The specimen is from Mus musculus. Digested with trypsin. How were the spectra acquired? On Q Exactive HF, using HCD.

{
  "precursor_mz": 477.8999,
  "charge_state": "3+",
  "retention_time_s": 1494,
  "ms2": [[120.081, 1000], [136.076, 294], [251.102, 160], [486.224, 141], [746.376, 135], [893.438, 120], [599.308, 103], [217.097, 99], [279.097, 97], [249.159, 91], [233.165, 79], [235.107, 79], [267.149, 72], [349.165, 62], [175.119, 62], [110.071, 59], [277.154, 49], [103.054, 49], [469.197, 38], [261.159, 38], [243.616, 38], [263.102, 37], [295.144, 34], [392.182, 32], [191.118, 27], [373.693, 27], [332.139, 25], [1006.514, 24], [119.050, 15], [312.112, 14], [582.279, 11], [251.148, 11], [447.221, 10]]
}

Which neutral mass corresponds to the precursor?
By the relation M = (m/z − 1.00728) × 3, M is 1430.678 Da.

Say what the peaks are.
y1 +R = 175.119, y2 +C(pam) = 349.165, y3 +H = 486.224, y3(2+) = 243.616, y4 +I = 599.308, y5 +F = 746.376, y5(2+) = 373.693, y6 +F = 893.438, y6(2+) = 447.221, b2 +FD = 263.102, y2-NH3 = 332.139, y3-NH3 = 469.197, y4-NH3 = 582.279, a2 = 235.107, internal-LF-CO = 233.165, internal-YL-CO = 249.159, internal-DY-CO = 251.102, internal-IH = 251.148, internal-LF = 261.159, internal-FF-CO = 267.149, internal-YL = 277.154, internal-DY = 279.097, internal-FF = 295.144, internal-HC(pam) = 312.112, internal-DYL = 392.182, imm H = 110.071, imm F = 120.081, imm Y = 136.076

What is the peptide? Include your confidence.
1) FDYLFFIHC(pam)R (confidence 0.90)

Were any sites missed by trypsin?
No, none.